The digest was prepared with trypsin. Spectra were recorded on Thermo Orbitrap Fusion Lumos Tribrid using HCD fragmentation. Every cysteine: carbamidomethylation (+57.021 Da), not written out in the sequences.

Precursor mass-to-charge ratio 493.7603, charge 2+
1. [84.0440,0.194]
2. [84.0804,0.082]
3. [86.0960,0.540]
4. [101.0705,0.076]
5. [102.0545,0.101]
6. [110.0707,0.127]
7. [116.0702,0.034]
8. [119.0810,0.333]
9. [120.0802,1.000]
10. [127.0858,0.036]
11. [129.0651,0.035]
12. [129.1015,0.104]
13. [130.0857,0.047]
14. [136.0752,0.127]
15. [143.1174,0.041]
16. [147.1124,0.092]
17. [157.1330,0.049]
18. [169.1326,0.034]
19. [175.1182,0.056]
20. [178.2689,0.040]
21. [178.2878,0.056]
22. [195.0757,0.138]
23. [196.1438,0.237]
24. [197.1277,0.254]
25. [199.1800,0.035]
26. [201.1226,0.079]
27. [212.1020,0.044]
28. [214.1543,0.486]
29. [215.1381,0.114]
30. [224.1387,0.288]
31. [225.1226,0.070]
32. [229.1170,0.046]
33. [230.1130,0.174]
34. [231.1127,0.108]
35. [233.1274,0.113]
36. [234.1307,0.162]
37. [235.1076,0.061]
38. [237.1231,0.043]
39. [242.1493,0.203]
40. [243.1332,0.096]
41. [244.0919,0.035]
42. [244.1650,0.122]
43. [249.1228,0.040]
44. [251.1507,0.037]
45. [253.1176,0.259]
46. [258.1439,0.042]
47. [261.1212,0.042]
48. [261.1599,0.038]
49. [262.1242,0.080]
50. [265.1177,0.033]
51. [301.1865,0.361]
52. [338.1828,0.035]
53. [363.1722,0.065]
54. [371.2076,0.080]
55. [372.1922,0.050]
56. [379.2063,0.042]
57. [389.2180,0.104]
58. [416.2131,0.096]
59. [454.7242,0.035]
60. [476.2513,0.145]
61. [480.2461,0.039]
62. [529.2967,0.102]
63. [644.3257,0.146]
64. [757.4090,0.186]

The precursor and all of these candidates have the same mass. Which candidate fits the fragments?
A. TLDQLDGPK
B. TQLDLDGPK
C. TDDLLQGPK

It is B, TQLDLDGPK. Matched ions (b and y): 6 for A, 9 for B and 3 for C.

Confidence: almost certain
Fragment ions:
m/z 86.0960: L/I immonium
m/z 301.1865: y3+
m/z 84.0440: Q-NH3 immonium
m/z 757.4090: y7+
m/z 230.1130: b2+
m/z 644.3257: y6+
m/z 244.1650: y2+
m/z 129.1015: y1-H2O+
m/z 529.2967: y5+
m/z 416.2131: y4+
m/z 147.1124: y1+
m/z 84.0804: K-NH3 immonium
m/z 101.0705: Q immonium
m/z 130.0857: y1-NH3+
m/z 212.1020: b2-H2O+
m/z 379.2063: y7++